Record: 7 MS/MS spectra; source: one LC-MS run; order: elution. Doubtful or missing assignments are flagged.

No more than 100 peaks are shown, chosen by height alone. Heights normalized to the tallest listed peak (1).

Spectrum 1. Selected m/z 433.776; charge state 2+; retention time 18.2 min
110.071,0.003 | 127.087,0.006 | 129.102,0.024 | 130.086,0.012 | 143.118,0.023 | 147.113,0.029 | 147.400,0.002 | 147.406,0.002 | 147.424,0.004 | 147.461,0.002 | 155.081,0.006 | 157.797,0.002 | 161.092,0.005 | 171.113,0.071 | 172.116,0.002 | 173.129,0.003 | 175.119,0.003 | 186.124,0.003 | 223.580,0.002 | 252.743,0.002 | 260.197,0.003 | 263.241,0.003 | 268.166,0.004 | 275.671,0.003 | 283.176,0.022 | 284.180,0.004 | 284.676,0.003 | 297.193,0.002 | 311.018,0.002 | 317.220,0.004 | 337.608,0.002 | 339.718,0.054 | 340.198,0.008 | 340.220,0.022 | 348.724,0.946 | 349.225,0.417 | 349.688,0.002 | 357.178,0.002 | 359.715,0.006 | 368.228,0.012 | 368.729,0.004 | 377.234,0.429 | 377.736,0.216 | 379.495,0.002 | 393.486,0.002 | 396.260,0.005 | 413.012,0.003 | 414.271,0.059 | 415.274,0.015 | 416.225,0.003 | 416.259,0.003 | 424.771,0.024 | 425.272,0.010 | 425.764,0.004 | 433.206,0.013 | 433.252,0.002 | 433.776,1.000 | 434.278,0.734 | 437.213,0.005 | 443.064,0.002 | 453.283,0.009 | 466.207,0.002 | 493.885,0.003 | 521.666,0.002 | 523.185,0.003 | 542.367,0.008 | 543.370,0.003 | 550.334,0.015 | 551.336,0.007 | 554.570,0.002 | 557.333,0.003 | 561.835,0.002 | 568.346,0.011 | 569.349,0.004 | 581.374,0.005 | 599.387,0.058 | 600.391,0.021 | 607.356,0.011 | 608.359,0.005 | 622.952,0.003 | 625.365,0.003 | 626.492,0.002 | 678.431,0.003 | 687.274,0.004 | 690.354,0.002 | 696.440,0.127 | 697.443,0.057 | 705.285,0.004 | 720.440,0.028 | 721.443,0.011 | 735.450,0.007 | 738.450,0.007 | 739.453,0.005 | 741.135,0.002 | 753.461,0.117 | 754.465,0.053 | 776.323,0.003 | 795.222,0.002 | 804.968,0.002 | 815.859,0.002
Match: LGPGKPGLK
Probability: 0.99
Other candidates: none
Calculated mass: 865.5385 Da
Share of listed intensity explained: 94%
Ions assigned:
m/z 127.09: GP-CO internal
m/z 129.10: y1-H2O
m/z 130.09: y1-NH3
m/z 143.12: a2
m/z 147.11: y1
m/z 155.08: GP internal
m/z 171.11: b2
m/z 172.12: b2 13C
m/z 186.12: GK internal
m/z 260.20: y2
m/z 268.17: b3
m/z 275.67: b6++
m/z 283.18: PGK internal
m/z 284.18: PGK internal 13C
m/z 317.22: y3
m/z 340.20: GPGK internal
m/z 348.72: y7++
m/z 349.23: y7++ 13C
m/z 377.23: y8++
m/z 377.74: y8++ 13C
m/z 396.26: y4-H2O
m/z 414.27: y4
m/z 415.27: y4 13C
m/z 424.77: precursor-H2O++
m/z 425.27: precursor-H2O++ 13C
m/z 433.78: precursor++
m/z 434.28: precursor++ 13C
m/z 453.28: b5
m/z 542.37: y5
m/z 543.37: y5 13C
m/z 550.33: b6
m/z 551.34: b6 13C
m/z 599.39: y6
m/z 600.39: y6 13C
m/z 607.36: b7
m/z 608.36: b7 13C
m/z 696.44: y7
m/z 697.44: y7 13C
m/z 720.44: b8
m/z 721.44: b8 13C
m/z 753.46: y8
m/z 754.47: y8 13C

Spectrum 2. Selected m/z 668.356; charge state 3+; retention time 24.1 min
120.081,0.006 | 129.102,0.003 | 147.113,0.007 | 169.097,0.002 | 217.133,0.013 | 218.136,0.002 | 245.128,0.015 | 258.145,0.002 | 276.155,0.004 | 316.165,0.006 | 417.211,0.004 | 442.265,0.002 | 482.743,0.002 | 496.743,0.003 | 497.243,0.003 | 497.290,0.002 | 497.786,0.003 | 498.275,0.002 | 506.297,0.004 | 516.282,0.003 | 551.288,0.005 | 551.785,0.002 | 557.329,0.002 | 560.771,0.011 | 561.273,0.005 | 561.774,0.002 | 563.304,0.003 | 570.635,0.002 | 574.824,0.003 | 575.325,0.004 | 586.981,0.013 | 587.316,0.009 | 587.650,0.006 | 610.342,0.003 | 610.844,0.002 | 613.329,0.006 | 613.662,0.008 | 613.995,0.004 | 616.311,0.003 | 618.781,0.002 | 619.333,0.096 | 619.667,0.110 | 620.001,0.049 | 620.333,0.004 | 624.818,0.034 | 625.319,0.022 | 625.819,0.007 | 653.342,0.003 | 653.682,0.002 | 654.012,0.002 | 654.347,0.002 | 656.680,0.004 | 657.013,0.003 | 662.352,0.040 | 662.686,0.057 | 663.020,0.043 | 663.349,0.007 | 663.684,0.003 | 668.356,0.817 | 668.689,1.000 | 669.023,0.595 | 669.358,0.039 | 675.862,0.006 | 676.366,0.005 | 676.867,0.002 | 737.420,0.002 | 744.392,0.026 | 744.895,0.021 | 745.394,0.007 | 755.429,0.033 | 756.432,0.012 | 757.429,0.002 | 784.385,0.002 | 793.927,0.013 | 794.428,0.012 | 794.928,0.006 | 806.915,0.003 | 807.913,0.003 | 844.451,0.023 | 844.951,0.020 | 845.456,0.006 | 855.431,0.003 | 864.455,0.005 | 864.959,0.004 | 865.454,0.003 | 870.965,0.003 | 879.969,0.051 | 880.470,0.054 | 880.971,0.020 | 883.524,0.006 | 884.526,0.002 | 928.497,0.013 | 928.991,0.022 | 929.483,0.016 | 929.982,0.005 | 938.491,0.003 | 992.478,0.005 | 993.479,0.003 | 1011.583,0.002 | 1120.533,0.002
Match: FPATVHMAHQKPTPALEK
Probability: 0.99
Other candidates: none
Calculated mass: 2002.0459 Da
Share of listed intensity explained: 98%
Ions assigned:
m/z 120.08: F immonium
m/z 129.10: y1-H2O
m/z 147.11: y1
m/z 169.10: PA internal
m/z 217.13: a2
m/z 218.14: a2 13C
m/z 245.13: b2
m/z 258.15: y2-H2O
m/z 276.16: y2
m/z 316.17: b3
m/z 417.21: b4
m/z 442.27: y8++
m/z 496.74: b9++
m/z 497.24: b9++ 13C
m/z 497.29: y9-H2O++
m/z 497.79: y9-NH3++
m/z 498.28: b5-H2O
m/z 506.30: y9++
m/z 516.28: b5
m/z 557.33: y5
m/z 560.77: b10++
m/z 561.27: b10++ 13C
m/z 561.77: b10++ 13C2
m/z 563.30: y15+++
m/z 574.82: y10++
m/z 586.98: y16+++
m/z 587.32: y16+++ 13C
m/z 587.65: y16+++ 13C2
m/z 610.34: y11++
m/z 610.84: y11++ 13C
m/z 616.31: b11-NH3++
m/z 619.33: y17+++
m/z 619.67: y17+++ 13C
m/z 620.00: y17+++ 13C2
m/z 620.33: y17+++ 13C3
m/z 624.82: b11++
m/z 625.32: b11++ 13C
m/z 625.82: b11++ 13C2
m/z 653.34: b6
m/z 654.35: b6 13C
m/z 662.35: precursor-H2O+++
m/z 662.69: precursor-NH3+++
m/z 663.02: precursor-NH3+++ 13C
m/z 663.35: precursor-NH3+++ 13C2
m/z 663.68: precursor-NH3+++ 13C3
m/z 668.36: precursor+++
m/z 668.69: precursor+++ 13C
m/z 669.02: precursor+++ 13C2
m/z 669.36: precursor+++ 13C3
m/z 675.86: y12++
m/z 676.37: y12++ 13C
m/z 676.87: y12++ 13C2
m/z 737.42: y7-H2O
m/z 744.39: y13++
m/z 744.90: y13++ 13C
m/z 745.39: y13++ 13C2
m/z 755.43: y7
m/z 756.43: y7 13C
m/z 757.43: y7 13C2
m/z 784.39: b7
m/z 793.93: y14++
m/z 794.43: y14++ 13C
m/z 794.93: y14++ 13C2
m/z 807.91: b15++
m/z 844.45: y15++
m/z 844.95: y15++ 13C
m/z 845.46: y15++ 13C2
m/z 864.46: b16++
m/z 864.96: b16++ 13C
m/z 865.45: b16++ 13C2
m/z 870.97: y16-H2O++
m/z 879.97: y16++
m/z 880.47: y16++ 13C
m/z 880.97: y16++ 13C2
m/z 883.52: y8
m/z 884.53: y8 13C
m/z 928.50: y17++
m/z 928.99: y17++ 13C
m/z 992.48: b9
m/z 993.48: b9 13C
m/z 1011.58: y9
m/z 1120.53: b10

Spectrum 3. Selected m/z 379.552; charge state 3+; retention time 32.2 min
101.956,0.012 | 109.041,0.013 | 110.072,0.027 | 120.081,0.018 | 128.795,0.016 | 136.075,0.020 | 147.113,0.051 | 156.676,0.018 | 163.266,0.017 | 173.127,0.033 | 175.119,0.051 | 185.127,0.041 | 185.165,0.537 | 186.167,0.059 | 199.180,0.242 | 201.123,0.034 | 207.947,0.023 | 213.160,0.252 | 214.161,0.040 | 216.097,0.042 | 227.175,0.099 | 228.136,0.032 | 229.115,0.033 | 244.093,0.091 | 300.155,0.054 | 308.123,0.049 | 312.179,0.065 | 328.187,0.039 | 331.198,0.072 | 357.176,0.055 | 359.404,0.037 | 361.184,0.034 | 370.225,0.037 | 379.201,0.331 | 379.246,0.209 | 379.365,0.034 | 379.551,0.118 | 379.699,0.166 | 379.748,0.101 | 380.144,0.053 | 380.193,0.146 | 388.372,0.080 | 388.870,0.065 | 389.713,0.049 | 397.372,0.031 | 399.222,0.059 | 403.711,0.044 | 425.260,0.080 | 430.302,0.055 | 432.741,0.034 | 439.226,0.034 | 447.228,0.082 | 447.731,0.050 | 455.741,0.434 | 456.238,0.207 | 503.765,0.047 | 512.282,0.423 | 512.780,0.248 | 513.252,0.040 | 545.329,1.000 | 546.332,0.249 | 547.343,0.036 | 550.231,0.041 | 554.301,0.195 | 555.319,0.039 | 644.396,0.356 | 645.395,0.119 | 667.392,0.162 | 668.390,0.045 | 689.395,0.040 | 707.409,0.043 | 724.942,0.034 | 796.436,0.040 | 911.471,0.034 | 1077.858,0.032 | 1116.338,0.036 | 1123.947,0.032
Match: ILNEIELHR
Probability: 0.99
Other candidates: none
Calculated mass: 1135.6350 Da
Share of listed intensity explained: 36%
Ions assigned:
m/z 110.07: H immonium
m/z 175.12: y1
m/z 199.18: a2
m/z 227.18: b2
m/z 312.18: y2
m/z 357.18: LNE internal
m/z 379.55: precursor+++
m/z 380.19: ELH internal
m/z 389.71: y6-H2O++
m/z 425.26: y3
m/z 447.23: y7-NH3++
m/z 447.73: y7-NH3++ 13C
m/z 455.74: y7++
m/z 456.24: y7++ 13C
m/z 503.77: y8-NH3++
m/z 512.28: y8++
m/z 512.78: y8++ 13C
m/z 554.30: y4
m/z 667.39: y5
m/z 668.39: y5 13C
m/z 796.44: y6

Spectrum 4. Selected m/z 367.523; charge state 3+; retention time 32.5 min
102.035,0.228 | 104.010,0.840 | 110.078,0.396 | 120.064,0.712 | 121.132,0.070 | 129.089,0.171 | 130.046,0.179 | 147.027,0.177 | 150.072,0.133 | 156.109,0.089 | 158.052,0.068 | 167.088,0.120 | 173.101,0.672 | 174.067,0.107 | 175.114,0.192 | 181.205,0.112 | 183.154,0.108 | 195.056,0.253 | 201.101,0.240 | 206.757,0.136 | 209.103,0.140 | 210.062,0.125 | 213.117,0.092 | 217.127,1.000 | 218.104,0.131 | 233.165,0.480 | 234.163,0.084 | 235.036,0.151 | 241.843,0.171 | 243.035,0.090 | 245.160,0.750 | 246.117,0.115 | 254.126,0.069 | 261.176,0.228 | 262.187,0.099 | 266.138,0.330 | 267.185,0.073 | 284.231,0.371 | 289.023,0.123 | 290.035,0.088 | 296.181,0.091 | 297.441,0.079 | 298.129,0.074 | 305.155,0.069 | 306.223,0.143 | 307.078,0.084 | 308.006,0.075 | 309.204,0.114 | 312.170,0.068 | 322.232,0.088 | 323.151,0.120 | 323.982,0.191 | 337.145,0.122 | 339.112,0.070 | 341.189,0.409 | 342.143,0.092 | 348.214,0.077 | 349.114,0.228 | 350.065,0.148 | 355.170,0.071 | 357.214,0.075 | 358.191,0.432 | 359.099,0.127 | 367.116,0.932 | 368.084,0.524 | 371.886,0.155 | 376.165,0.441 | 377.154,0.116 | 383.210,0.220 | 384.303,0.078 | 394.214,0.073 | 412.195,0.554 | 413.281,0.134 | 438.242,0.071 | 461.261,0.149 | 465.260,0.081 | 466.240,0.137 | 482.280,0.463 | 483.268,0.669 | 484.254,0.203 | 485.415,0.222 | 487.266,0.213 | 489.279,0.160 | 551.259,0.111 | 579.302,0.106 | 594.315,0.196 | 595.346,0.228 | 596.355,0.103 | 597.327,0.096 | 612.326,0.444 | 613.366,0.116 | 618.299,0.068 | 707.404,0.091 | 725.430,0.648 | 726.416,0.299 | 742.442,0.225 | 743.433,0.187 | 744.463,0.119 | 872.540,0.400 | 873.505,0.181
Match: MPFLEAAGHK
Probability: 0.75
Other candidates: something unlisted (0.25)
Ions assigned:
m/z 341.19: y3
m/z 376.17: b3
m/z 466.24: y5-NH3
m/z 483.27: y5
m/z 618.30: b5

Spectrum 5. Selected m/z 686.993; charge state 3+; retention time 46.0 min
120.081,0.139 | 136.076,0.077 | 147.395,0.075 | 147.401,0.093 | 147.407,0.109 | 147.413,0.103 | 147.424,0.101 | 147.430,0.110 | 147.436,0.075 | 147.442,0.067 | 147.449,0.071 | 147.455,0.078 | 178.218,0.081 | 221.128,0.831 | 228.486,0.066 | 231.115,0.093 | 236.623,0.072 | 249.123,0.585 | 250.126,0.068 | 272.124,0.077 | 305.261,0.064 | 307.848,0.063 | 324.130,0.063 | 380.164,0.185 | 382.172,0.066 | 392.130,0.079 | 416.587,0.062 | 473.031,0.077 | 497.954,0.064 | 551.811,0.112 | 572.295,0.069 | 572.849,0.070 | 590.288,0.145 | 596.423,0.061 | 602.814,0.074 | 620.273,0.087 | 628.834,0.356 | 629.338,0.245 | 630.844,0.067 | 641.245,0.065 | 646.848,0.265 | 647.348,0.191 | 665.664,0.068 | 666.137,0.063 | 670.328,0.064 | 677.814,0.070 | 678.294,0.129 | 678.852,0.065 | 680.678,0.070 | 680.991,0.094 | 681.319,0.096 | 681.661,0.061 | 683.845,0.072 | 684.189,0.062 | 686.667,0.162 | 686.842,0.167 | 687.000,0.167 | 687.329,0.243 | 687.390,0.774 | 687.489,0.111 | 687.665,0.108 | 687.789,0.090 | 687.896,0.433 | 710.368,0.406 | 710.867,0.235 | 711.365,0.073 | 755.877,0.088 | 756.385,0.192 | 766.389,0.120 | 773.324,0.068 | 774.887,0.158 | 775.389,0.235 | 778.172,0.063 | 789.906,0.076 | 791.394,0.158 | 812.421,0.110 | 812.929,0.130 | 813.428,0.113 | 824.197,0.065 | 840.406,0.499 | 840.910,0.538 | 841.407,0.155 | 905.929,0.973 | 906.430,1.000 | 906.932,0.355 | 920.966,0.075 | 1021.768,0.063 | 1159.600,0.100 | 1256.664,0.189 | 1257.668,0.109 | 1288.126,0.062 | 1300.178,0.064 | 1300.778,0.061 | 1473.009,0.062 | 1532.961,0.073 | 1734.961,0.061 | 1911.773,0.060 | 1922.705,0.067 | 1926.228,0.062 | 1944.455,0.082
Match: TFMMEYPSGLQTLHEFK
Probability: 0.90
Other candidates: none
Calculated mass: 2057.9591 Da
Share of listed intensity explained: 50%
Ions assigned:
m/z 120.08: F immonium
m/z 136.08: Y immonium
m/z 221.13: a2
m/z 231.12: b2-H2O
m/z 249.12: b2
m/z 250.13: b2 13C
m/z 380.16: b3
m/z 392.13: MME internal
m/z 628.83: y11++
m/z 629.34: y11++ 13C
m/z 680.99: precursor-H2O+++
m/z 710.37: y12++
m/z 710.87: y12++ 13C
m/z 711.37: y12++ 13C2
m/z 774.89: y13++
m/z 775.39: y13++ 13C
m/z 840.41: y14++
m/z 840.91: y14++ 13C
m/z 841.41: y14++ 13C2
m/z 905.93: y15++
m/z 906.43: y15++ 13C
m/z 906.93: y15++ 13C2
m/z 1159.60: y10
m/z 1256.66: y11
m/z 1257.67: y11 13C

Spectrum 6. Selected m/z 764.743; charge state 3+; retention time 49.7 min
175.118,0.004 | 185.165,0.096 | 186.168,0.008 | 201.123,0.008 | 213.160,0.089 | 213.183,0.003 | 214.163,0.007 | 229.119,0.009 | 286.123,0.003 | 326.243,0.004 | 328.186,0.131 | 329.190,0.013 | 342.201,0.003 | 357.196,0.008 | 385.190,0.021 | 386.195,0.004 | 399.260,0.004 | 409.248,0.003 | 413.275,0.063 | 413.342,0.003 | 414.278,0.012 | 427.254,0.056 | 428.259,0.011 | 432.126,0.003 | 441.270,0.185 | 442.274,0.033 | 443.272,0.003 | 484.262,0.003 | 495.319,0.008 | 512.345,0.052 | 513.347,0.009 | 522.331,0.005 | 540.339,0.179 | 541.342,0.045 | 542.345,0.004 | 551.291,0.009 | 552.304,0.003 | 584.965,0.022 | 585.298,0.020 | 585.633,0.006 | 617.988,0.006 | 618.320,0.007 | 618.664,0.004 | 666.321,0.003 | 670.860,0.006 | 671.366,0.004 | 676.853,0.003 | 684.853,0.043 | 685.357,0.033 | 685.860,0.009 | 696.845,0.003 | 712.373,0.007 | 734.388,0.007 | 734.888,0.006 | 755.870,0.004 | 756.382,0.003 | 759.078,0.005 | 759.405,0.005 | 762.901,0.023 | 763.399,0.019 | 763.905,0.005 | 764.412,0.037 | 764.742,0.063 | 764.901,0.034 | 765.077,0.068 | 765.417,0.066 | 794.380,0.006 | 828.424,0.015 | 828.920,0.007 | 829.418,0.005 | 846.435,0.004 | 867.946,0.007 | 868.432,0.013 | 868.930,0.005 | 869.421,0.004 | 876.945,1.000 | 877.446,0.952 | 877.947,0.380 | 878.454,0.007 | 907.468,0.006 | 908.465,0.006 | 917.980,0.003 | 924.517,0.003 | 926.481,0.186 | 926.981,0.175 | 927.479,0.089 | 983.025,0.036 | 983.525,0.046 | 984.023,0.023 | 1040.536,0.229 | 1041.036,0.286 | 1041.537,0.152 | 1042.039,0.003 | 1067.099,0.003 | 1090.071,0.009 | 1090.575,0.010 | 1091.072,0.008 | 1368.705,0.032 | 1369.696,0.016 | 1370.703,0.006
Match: LVDIVPMGVPHNIIQDTQFR
Probability: 0.90
Other candidates: none
Calculated mass: 2291.2096 Da
Share of listed intensity explained: 96%
Ions assigned:
m/z 175.12: y1
m/z 185.17: a2
m/z 186.17: a2 13C
m/z 201.12: DI-CO internal
m/z 213.16: b2
m/z 214.16: b2 13C
m/z 229.12: DI internal
m/z 286.12: PMG internal
m/z 328.19: b3
m/z 329.19: b3 13C
m/z 385.19: VPMG internal
m/z 386.20: VPMG internal 13C
m/z 413.28: a4
m/z 414.28: a4 13C
m/z 427.25: VDIV internal
m/z 428.26: VDIV internal 13C
m/z 441.27: b4
m/z 442.27: b4 13C
m/z 512.35: a5
m/z 513.35: a5 13C
m/z 522.33: b5-H2O
m/z 540.34: b5
m/z 541.34: b5 13C
m/z 542.35: b5 13C2
m/z 551.29: y4
m/z 666.32: y5
m/z 684.85: y11++
m/z 685.36: y11++ 13C
m/z 685.86: y11++ 13C2
m/z 734.39: y12++
m/z 734.89: y12++ 13C
m/z 762.90: y13++
m/z 763.40: y13++ 13C
m/z 763.91: y13++ 13C2
m/z 764.74: precursor+++
m/z 765.08: precursor+++ 13C
m/z 765.42: precursor+++ 13C2
m/z 794.38: y6
m/z 828.42: y14++
m/z 828.92: y14++ 13C
m/z 829.42: y14++ 13C2
m/z 867.95: y15-H2O++
m/z 868.43: y15-NH3++
m/z 868.93: y15-NH3++ 13C
m/z 876.95: y15++
m/z 877.45: y15++ 13C
m/z 877.95: y15++ 13C2
m/z 878.45: y15++ 13C3
m/z 907.47: y7
m/z 908.47: y7 13C
m/z 924.52: b9
m/z 926.48: y16++
m/z 926.98: y16++ 13C
m/z 927.48: y16++ 13C2
m/z 983.03: y17++
m/z 983.53: y17++ 13C
m/z 984.02: y17++ 13C2
m/z 1040.54: y18++
m/z 1041.04: y18++ 13C
m/z 1041.54: y18++ 13C2
m/z 1042.04: y18++ 13C3
m/z 1090.07: y19++
m/z 1090.58: y19++ 13C
m/z 1091.07: y19++ 13C2
m/z 1368.71: y11
m/z 1369.70: y11 13C
m/z 1370.70: y11 13C2

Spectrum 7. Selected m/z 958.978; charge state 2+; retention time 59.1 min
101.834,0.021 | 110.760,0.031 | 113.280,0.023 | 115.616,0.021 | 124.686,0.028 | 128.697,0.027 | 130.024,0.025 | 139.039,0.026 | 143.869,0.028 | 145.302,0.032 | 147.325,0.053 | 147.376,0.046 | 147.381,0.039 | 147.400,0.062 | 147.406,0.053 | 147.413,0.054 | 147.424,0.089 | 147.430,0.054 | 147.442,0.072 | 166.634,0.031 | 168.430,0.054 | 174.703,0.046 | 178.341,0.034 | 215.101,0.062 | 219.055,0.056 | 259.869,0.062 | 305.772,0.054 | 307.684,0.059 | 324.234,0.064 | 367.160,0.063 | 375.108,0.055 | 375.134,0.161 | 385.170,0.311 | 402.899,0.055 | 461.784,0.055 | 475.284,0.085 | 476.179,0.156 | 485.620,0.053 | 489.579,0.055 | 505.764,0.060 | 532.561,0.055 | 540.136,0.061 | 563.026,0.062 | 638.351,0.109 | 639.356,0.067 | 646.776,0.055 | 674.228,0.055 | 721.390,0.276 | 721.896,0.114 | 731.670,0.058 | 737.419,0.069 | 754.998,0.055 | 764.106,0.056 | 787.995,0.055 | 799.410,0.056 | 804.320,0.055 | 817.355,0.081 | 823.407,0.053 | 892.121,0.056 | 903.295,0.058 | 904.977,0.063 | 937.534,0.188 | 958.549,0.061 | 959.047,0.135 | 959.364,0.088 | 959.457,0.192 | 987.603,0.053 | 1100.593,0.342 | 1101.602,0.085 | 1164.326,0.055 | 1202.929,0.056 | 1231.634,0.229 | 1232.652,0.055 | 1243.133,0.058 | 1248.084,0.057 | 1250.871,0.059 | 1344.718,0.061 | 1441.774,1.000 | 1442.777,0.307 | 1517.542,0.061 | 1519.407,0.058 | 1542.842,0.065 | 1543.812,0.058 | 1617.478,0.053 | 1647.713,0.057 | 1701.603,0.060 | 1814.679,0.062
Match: VDC[+57.0215]TPLMYSLVYNLTK
Probability: 0.99
Other candidates: none
Calculated mass: 1915.9424 Da
Share of listed intensity explained: 45%
Ions assigned:
m/z 215.10: b2
m/z 375.13: b3
m/z 475.28: y4
m/z 476.18: b4
m/z 638.35: y5
m/z 639.36: y5 13C
m/z 721.39: y12++
m/z 721.90: y12++ 13C
m/z 737.42: y6
m/z 817.36: b7
m/z 937.53: y8
m/z 1100.59: y9
m/z 1101.60: y9 13C
m/z 1231.63: y10
m/z 1344.72: y11
m/z 1441.77: y12
m/z 1442.78: y12 13C

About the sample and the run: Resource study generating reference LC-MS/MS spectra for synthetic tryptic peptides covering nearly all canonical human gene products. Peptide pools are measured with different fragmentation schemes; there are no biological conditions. The technique used to fragment the peptides was HCD. No biological sample was used; the peptides were synthesised.